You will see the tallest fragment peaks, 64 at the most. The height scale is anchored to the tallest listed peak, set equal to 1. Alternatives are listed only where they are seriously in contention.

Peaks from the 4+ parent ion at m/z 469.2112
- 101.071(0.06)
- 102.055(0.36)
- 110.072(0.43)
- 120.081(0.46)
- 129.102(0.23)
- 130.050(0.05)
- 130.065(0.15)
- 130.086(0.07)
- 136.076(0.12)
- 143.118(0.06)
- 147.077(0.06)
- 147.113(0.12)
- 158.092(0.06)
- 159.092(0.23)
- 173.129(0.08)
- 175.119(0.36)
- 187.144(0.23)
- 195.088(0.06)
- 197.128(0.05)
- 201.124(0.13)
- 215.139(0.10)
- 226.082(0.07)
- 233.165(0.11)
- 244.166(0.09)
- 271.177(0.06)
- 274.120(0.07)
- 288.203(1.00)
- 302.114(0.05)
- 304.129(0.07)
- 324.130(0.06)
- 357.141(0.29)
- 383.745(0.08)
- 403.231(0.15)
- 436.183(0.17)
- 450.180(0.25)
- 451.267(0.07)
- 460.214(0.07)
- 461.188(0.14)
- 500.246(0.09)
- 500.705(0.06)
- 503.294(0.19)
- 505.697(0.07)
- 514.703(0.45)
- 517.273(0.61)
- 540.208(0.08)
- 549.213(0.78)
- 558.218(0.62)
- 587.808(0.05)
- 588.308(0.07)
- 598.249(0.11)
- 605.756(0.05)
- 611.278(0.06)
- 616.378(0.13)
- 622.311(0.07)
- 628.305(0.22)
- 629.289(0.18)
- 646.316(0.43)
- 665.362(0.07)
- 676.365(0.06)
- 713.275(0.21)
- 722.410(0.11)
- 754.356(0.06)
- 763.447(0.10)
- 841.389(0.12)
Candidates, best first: {"HGEHHDWESLENDLR": "99%"}
Elemental formula: C79H112N26O28; Precursor mass error: +0.9 ppm; Share of listed intensity explained: 67%; Bond coverage: 13 of 14; Protein match: Interferon-induced very large GTPase 1 (Gvin1, Q80SU7); Residues: 799-813; Organism: Mus musculus; Precursor neutral mass: 1872.816 Da
Annotation:
- 101.071(0.06) unassigned
- 102.055(0.36) Imm-E
- 110.072(0.43) Imm-H
- 120.081(0.46) unassigned
- 129.102(0.23) unassigned
- 130.050(0.05) unassigned
- 130.065(0.15) unassigned
- 130.086(0.07) unassigned
- 136.076(0.12) unassigned
- 143.118(0.06) unassigned
- 147.077(0.06) unassigned
- 147.113(0.12) unassigned
- 158.092(0.06) y1-NH3
- 159.092(0.23) Imm-W
- 173.129(0.08) internal SL-CO
- 175.119(0.36) y1
- 187.144(0.23) unassigned
- 195.088(0.06) b2
- 197.128(0.05) unassigned
- 201.124(0.13) internal SL
- 215.139(0.10) unassigned
- 226.082(0.07) unassigned
- 233.165(0.11) unassigned
- 244.166(0.09) unassigned
- 271.177(0.06) y2-NH3
- 274.120(0.07) internal DW-CO
- 288.203(1.00) y2
- 302.114(0.05) internal DW
- 304.129(0.07) unassigned
- 324.130(0.06) b3
- 357.141(0.29) b6++
- 383.745(0.08) unassigned
- 403.231(0.15) y3
- 436.183(0.17) unassigned
- 450.180(0.25) b7++
- 451.267(0.07) unassigned
- 460.214(0.07) unassigned
- 461.188(0.14) b4
- 500.246(0.09) y4-NH3
- 500.705(0.06) unassigned
- 503.294(0.19) unassigned
- 505.697(0.07) b8-H2O++
- 514.703(0.45) b8++
- 517.273(0.61) y4
- 540.208(0.08) unassigned
- 549.213(0.78) b9-H2O++
- 558.218(0.62) b9++
- 587.808(0.05) unassigned
- 588.308(0.07) unassigned
- 598.249(0.11) b5
- 605.756(0.05) b10-H2O++
- 611.278(0.06) unassigned
- 616.378(0.13) unassigned
- 622.311(0.07) unassigned
- 628.305(0.22) y5-H2O
- 629.289(0.18) y5-NH3
- 646.316(0.43) y5
- 665.362(0.07) unassigned
- 676.365(0.06) unassigned
- 713.275(0.21) b6
- 722.410(0.11) unassigned
- 754.356(0.06) unassigned
- 763.447(0.10) unassigned
- 841.389(0.12) unassigned

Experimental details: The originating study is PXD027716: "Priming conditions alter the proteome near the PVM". The sample material stems from Mus musculus. Sample conditions: strain: T. gondii ME49 expressing GFP and luciferase; material: bone marrow-derived dendritic cells; treatment: Toxoplasma gondii infection; time: 2 h post-infection. Proteins were subjected to digestion with trypsin. Mass spectrometer Q Exactive HF, fragmentation HCD.